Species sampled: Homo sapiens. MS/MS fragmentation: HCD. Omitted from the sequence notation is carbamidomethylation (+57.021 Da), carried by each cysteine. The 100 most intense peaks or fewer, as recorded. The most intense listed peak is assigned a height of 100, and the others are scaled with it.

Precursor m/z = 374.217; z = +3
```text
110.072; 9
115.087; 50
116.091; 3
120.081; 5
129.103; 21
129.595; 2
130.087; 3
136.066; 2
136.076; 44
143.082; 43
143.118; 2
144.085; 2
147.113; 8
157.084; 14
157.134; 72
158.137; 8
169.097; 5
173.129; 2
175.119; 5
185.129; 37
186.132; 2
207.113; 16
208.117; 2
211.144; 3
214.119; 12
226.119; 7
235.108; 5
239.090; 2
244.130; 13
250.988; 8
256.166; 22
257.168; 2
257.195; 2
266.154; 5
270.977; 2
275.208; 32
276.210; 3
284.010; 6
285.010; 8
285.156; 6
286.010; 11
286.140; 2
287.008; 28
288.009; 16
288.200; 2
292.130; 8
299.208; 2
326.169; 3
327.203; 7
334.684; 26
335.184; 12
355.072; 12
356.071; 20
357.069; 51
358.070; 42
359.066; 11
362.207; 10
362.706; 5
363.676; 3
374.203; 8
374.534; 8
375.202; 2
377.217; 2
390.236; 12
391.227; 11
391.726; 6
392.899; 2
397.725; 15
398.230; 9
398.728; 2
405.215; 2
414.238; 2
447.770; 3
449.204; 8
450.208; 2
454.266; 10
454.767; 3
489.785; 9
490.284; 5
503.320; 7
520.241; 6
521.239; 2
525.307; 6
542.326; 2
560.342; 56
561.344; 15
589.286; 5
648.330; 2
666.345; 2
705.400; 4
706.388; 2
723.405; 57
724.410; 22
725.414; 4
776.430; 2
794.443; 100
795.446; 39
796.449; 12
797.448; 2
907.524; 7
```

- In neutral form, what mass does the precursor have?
  1119.629 Da. Working: subtract the proton mass 1.00728 from the m/z, then multiply by 3.

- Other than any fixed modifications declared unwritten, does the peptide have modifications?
  Negative.

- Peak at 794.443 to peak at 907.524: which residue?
  The separation is 113.081, consistent with leucine or isoleucine (L/I) at residue mass 113.084.

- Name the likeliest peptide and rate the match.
  AAAIAYGLDKK
Conf.: 0.99
Lower-ranked matches: -

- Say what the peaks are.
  {"794.443": "y7", "157.134": "AI-CO internal", "723.405": "y6", "560.342": "y5", "115.087": "a2", "136.076": "imm(Y)", "143.082": "b2", "795.446": "y7 isotope", "185.129": "AI internal", "275.208": "y2", "256.166": "AAI internal", "724.410": "y6 isotope", "129.103": "y1-H2O", "207.113": "AY-CO internal", "397.725": "y7++", "561.344": "y5 isotope", "244.130": "DK internal", "796.449": "y7 2nd isotope", "214.119": "b3", "390.236": "y3", "362.207": "y6++", "454.266": "y8++", "489.785": "y9++", "398.230": "y7++ isotope", "292.130": "AYG internal", "449.204": "YGLD internal", "158.137": "AI-CO internal isotope", "147.113": "y1", "327.203": "b4", "907.524": "y8", "503.320": "y4", "525.307": "y10++", "490.284": "y9++ isotope", "235.108": "AY internal", "362.706": "y6++ isotope", "725.414": "y6 2nd isotope", "705.400": "y6-H2O", "130.087": "y1-NH3", "276.210": "y2 isotope", "454.767": "y8++ isotope", "116.091": "a2 isotope", "405.215": "IAYG internal", "257.168": "AAI internal isotope", "542.326": "y5-H2O", "129.595": "y2-NH3++", "144.085": "b2 isotope", "186.132": "AI internal isotope", "286.140": "GLD internal", "450.208": "YGLD internal isotope", "257.195": "y2-H2O", "398.728": "y7++ 2nd isotope", "776.430": "y7-H2O", "299.208": "a4", "208.117": "AY-CO internal isotope", "797.448": "y7 3rd isotope", "414.238": "GLDK internal"}

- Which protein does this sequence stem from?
  Heat shock-related 70 kDa protein 2 (HSPA2, P54652), residues 179 to 189; it is shared, with other genes numbering 1.

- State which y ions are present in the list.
  y1, y2, y3, y4, y5, y6, y7, y8, y9 and y10.

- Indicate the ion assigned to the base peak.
  That's y7 at m/z 794.443, in other words the last 7 residues (AYGLDKK), charge 1+.

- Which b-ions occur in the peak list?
  b2, b3 and b4.